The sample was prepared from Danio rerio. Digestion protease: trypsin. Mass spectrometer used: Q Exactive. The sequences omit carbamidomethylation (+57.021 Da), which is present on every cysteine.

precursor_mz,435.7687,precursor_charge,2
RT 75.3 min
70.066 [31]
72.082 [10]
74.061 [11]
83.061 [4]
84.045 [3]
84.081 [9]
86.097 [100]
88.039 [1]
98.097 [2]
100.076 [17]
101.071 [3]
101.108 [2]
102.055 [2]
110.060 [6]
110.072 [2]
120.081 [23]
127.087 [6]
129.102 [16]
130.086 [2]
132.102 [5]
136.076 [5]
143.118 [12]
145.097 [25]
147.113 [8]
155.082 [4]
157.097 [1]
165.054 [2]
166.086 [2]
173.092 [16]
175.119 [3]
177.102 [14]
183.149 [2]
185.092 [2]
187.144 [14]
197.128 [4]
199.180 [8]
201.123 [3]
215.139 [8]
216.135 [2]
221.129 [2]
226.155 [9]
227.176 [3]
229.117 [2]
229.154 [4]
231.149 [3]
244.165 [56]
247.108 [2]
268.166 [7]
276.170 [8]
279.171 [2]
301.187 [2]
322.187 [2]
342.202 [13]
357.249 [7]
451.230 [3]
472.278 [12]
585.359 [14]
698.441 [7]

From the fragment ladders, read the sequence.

The neutral mass calculated from the precursor m/z 435.7687 and charge 2+ is 869.523 Da.

Beginning at water plus a proton (19.018), read the y ions from the C-terminus:
y1 147.113: +128.095 = K
y2 244.165: +97.052 = P
y3 357.249: +113.084 = L/I
y4 472.278: +115.029 = D
y5 585.359: +113.081 = L/I
y6 698.441: +113.082 = L/I
Subtracting the last y ion from MH+: 172.09 = a gap that may be A + T (this step gives no order)

Putting the steps together: (172.09 Da)LLDLPK. This is not a full sequence. L stands for leucine or isoleucine, which have the same mass.

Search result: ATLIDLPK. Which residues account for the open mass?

Gap 172.09 -> AT (172.085)
Its calculated mass is 869.522 Da, and the precursor gives 869.523.

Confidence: confident
Peaks accounted for: 70.07 [Imm-P] | 74.06 [Imm-T] | 84.08 [Imm-K-NH3] | 86.10 [Imm-L/I] | 88.04 [Imm-D] | 101.11 [Imm-K] | 129.10 [y1-H2O] | 130.09 [y1-NH3] | 145.10 [a2] | 147.11 [y1] | 155.08 [b2-H2O] | 173.09 [b2] | 187.14 [internal-TL-CO] | 197.13 [internal-TL-H2O] | 199.18 [internal-LI-CO] | 201.12 [internal-ID-CO] | 215.14 [internal-TL] | 226.16 [y2-H2O] | 227.18 [internal-LI] | 229.12 [internal-ID] | 244.17 [y2] | 268.17 [b3-H2O] | 342.20 [internal-LID] | 357.25 [y3] | 472.28 [y4] | 585.36 [y5] | 698.44 [y6]